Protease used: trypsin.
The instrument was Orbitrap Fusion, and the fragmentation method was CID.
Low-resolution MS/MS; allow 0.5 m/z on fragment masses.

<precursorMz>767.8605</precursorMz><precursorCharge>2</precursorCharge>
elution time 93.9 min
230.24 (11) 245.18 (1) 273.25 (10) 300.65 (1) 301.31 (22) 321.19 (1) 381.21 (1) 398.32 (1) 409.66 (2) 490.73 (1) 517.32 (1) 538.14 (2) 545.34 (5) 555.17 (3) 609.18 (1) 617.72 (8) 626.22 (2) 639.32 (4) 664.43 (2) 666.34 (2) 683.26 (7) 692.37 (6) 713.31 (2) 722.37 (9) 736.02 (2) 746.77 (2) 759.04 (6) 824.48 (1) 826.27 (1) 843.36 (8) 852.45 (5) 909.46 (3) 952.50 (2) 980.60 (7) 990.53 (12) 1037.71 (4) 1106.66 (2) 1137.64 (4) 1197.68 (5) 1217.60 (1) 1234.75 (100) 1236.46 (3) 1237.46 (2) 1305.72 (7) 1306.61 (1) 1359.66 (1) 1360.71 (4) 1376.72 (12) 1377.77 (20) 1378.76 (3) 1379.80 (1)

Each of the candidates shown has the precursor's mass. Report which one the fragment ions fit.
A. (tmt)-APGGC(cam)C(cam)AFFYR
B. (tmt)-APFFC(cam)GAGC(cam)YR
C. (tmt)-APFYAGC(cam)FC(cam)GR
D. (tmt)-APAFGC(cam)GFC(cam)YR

It's B: (tmt)-APFFC(cam)GAGC(cam)YR. Per candidate, the matched b and y ions number 7 for A, 18 for B, 8 for C and 8 for D.

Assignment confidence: confident
Matched peaks: {"555.17": "y(4)", "683.26": "y(6)", "843.36": "y(7)", "990.53": "y(8)", "1137.64": "y(9)", "1234.75": "y(10)", "617.72": "y(10)²⁺", "301.31": "b(1)", "545.34": "b(3)", "692.37": "b(4)", "852.45": "b(5)", "909.46": "b(6)", "980.60": "b(7)", "1037.71": "b(8)", "1197.68": "b(9)", "1360.71": "b(10)", "273.25": "a(1)", "664.43": "a(4)", "759.04": "precursor-H2O²⁺"}